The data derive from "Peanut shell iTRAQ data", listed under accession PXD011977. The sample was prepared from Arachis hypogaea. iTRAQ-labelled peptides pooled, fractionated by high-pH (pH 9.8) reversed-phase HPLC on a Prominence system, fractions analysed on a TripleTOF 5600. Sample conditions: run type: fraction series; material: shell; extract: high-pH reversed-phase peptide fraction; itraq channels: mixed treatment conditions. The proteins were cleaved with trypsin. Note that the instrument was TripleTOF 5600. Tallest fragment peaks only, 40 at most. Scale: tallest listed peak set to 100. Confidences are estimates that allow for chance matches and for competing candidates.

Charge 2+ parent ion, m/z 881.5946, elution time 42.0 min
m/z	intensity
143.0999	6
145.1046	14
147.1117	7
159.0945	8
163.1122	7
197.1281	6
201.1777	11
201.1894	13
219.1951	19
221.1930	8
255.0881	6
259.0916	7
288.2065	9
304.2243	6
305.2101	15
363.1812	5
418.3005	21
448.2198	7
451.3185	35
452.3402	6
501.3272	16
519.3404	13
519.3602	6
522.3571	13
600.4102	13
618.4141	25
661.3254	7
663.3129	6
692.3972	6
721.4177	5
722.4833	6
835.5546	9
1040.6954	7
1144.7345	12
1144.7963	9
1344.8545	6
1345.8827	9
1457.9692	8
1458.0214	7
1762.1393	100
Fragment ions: 451.3185 -> y1 +K(itraq8), 522.3571 -> y2 +A, 722.4833 -> y4 +SL, 835.5546 -> y5 +I, 1344.8545 -> y10, 418.3005 -> b1 +(itraq8)-I, 519.3404 -> b2 +T, 618.4141 -> b3 +V, 1040.6954 -> b7, 501.3272 -> b2-H2O, 600.4102 -> b3-H2O, 305.2101 -> intact tag
Sequences that fit:
#1 (itraq8)-ITVPVIISLAK(itraq8)	confident, 99%
Chemical formula: C69[13C]14H148N18[15N]2O20
Calculated mass: 1761.1589 Da
Share of listed intensity explained: 36%
Measured neutral mass: 1761.175 Da
Order taken from the database: P4-I6, S8-L9